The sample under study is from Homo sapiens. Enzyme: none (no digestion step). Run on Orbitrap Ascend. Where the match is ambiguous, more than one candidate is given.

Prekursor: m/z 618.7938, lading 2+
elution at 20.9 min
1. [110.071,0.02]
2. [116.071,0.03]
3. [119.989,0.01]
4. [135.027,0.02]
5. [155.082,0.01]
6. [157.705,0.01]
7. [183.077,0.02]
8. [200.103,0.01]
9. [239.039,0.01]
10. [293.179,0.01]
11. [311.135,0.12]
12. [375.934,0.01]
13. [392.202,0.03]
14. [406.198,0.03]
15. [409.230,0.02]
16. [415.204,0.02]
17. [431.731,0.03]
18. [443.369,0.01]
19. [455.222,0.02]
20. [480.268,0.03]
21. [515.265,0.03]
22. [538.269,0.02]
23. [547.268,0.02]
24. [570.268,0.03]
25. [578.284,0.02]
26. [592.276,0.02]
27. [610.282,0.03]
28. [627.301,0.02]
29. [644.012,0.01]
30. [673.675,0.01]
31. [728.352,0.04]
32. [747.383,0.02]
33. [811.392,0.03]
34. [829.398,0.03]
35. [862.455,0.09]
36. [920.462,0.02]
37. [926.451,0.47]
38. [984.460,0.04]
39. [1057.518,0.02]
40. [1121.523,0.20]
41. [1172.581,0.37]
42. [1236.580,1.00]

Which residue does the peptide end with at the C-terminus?
That is proline (P).

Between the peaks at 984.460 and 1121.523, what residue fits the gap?
Spacing 137.063 -> histidine (H), residue mass 137.059.

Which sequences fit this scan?
[-17.0265]-QAQPTTM[+15.9949]ARHP [99%]

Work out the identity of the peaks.
ion	m/z
H immonium	110.071
y1	116.071
a2	155.082
b2	183.077
internal AQ	200.103
b3	311.135
y3-17	392.202
y7-18^2+	406.198
y3	409.230
y7^2+	415.204
y8-17^2+	455.222
y4	480.268
b6-18	592.276
b6	610.282
y5	627.301
y6	728.352
y7-18	811.392
y7	829.398
y8-64	862.455
b9-64	920.462
y8	926.451
b9	984.460
b10-64	1057.518
b10	1121.523
precursor	1236.580

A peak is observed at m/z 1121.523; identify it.
Ion: b10. m/z: 1121.523. Corresponds to the first 10 residues (QAQPTTMARH), charge 1+.